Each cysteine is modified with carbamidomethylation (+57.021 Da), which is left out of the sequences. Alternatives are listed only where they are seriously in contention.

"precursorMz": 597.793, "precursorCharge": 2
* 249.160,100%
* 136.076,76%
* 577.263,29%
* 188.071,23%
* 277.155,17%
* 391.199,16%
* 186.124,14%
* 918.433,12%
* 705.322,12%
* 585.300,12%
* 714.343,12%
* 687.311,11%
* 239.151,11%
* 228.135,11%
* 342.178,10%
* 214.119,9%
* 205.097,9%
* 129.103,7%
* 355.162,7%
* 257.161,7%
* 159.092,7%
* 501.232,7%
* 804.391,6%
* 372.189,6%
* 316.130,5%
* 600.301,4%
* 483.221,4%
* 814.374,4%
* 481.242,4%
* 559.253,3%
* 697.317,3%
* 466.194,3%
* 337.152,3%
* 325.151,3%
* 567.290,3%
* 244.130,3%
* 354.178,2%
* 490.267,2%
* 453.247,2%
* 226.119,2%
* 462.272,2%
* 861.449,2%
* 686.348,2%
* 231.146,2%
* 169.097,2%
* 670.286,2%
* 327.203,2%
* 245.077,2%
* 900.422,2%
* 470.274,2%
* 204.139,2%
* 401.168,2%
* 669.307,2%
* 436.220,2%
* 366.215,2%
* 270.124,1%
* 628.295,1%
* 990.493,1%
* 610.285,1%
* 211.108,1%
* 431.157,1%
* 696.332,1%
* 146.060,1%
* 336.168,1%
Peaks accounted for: y1 +W at 205.097; y4 +KDE at 577.263; y5 +Q at 705.322; y6 +V at 804.391; y7 +N at 918.433; b2 +YI at 277.155; b3 +N at 391.199; b4 +V at 490.267; b7 +QKD at 861.449; b8 +E at 990.493; y2-H2O at 316.130; y3-H2O at 431.157; y4-H2O at 559.253; y5-H2O at 687.311; y7-H2O at 900.422; a2 at 249.160; a4 at 462.272; internal-NV-CO at 186.124; internal-NV at 214.119; internal-IN at 228.135; internal-KD at 244.130; internal-DE at 245.077; internal-QK at 257.161; internal-INV at 327.203; internal-NVQ at 342.178; internal-QKD at 372.189; internal-NVQK at 470.274; internal-QKDE at 501.232; immonium Y at 136.076; immonium W at 159.092
Peptide: YINVQKDEW (99%)
Chemical formula: C55H79N13O17
Cleavages seen: 6 of 8
Order not shown by the fragments: Y1-I2, K6-D7

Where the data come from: Sampled organism(s): Caenorhabditis elegans. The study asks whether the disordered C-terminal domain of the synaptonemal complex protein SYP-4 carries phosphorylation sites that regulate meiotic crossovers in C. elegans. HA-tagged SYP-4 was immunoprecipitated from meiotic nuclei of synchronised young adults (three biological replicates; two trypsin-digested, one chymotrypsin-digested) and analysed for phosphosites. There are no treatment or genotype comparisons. Recorded for this sample: strain: syp-4::ha(ie29); gfp::cosa-1(meIs8); genotype: HA-tagged SYP-4, GFP-tagged COSA-1; material: meiotic nuclei from germline; time: young adult (48 hours after L1); medium: peptone-enriched nematode growth medium with E. coli OP50; treatment: bait: anti-HA antibody (SYP-4::HA); extract: anti-HA immunoprecipitation, in-gel digestion. The enzyme used for digestion was chymotrypsin.